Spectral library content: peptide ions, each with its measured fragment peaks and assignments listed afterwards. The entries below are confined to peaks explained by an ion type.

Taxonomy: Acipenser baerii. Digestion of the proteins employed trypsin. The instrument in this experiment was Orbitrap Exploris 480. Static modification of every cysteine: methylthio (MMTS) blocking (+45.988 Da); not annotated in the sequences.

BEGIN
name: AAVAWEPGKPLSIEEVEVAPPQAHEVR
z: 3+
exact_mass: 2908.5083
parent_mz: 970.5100
mass       RA %       Ion
================================
229.118    2          internal EV
242.150    8          b3
274.188    3          y2
283.176    5          internal PGK
313.187    7          b4
387.166    2          internal AWE
471.271    3          a5
499.266    5          b5
600.313    2          a6
628.309    11         b6
660.315    2          internal PPQAHE
836.438    13         y7
916.470    3          y8-NH3
933.491    100        y8
1004.527   28         y9
1103.595   11         y10
1207.657   3          b12
1232.636   12         y11
1320.725   3          b13
1331.706   3          y12
1449.776   3          b14
1460.759   2          y13
1578.813   8          b15
2282.217   15         y21
2597.344   2          y23
2668.379   2          y24
END
Estimated probability: 99%

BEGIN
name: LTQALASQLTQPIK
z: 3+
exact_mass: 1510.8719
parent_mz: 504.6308
mass       RA %       Ion
================================
101.070    49         imm Q
130.085    16         y1-NH3
157.134    9          internal AL-CO
185.128    9          internal AL
187.144    17         a2
197.128    10         b2-H2O
200.103    10         internal QA
211.143    12         internal PI
230.113    26         internal TQ
301.150    18         internal TQA
325.186    23         b3-H2O
343.197    19         b3
357.249    100        y3
386.239    9          a4
396.226    7          b4-H2O
414.234    37         b4
440.250    8          internal LTQP
468.283    23         y4-NH3
509.304    8          b5-H2O
527.320    17         b5
586.356    54         y5
598.354    9          b6
699.439    60         y6
810.473    20         y7-NH3
896.516    9          y8-H2O
914.532    15         y8
END
Estimated probability: 99%

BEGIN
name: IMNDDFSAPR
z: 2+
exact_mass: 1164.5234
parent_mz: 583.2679
mass       RA %       Ion
================================
104.052    14         imm M
175.119    3          y1
217.136    51         a2
230.077    4          internal ND
255.145    9          y2-NH3
272.171    9          y2
345.103    3          internal NDD
430.245    15         y4
577.308    34         y5
692.338    34         y6
807.363    25         y7
904.384    14         y8-NH3
921.406    100        y8
1035.420   7          y9-NH3
1052.446   41         y9
END
Estimated probability: 99%

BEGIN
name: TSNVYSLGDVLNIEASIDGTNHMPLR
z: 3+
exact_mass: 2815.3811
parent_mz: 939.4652
mass       RA %       Ion
================================
136.076    14         imm Y
186.123    28         internal NV-CO
189.087    14         b2
214.118    18         internal NV
301.150    24         internal SNV
303.130    58         b3
357.178    14         internal NIE
374.203    39         a4
385.252    58         y3
402.198    40         b4
516.300    20         y4
653.353    15         y5
767.406    14         y6
925.469    70         y8
1040.489   50         y9
1240.609   62         y11
1311.650   62         y12
1440.694   97         y13
1553.787   32         y14
1667.814   22         y15
2052.024   65         y19
2165.122   35         y20
2252.144   74         y21
2398.196   23         y22-NH3
2415.208   100        y22
END
Estimated probability: 99%